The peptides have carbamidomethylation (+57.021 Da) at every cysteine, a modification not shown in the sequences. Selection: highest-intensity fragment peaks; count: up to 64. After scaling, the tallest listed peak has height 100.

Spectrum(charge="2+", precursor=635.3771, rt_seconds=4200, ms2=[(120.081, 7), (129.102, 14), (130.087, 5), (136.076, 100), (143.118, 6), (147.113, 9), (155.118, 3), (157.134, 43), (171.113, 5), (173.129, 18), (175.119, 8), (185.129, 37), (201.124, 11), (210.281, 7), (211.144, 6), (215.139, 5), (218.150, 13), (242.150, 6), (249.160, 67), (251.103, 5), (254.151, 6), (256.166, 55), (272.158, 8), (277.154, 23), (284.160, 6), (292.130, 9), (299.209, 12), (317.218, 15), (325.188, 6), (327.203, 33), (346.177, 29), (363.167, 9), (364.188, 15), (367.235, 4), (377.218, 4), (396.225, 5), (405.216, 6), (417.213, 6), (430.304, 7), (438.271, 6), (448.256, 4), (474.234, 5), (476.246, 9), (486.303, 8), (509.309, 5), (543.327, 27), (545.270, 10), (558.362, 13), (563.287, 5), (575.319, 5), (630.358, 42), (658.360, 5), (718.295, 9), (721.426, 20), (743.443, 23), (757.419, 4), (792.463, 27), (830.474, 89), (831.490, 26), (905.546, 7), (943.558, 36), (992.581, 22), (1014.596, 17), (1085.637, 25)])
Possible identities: {"AIAAISLSGPTIR": 0.99}
Precursor error: -4.4 ppm
Cleavages seen: 9 of 12
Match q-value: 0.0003
Protein's organism: Clostridioides difficile
Residues the ladder does not order: A1-I2, P10-I12
Fragment annotation:
157.134,a2
173.129,internal IS-CO
175.119,y1
185.129,b2
201.124,internal IS
215.139,internal TI
256.166,b3
299.209,a4
327.203,b4
486.303,y4
509.309,b6-H2O
543.327,y5
630.358,y6
743.443,y7
830.474,y8
943.558,y9
1014.596,y10
1085.637,y11

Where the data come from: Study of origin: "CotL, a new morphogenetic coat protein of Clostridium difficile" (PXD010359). This one is from Clostridioides difficile 630. Recorded for this sample: strain: 630; material: spores; extract: total spore proteins, urea 8 M. Protein digestion was performed with trypsin. The measurements used Q Exactive HF as the mass spectrometer and HCD for fragmentation.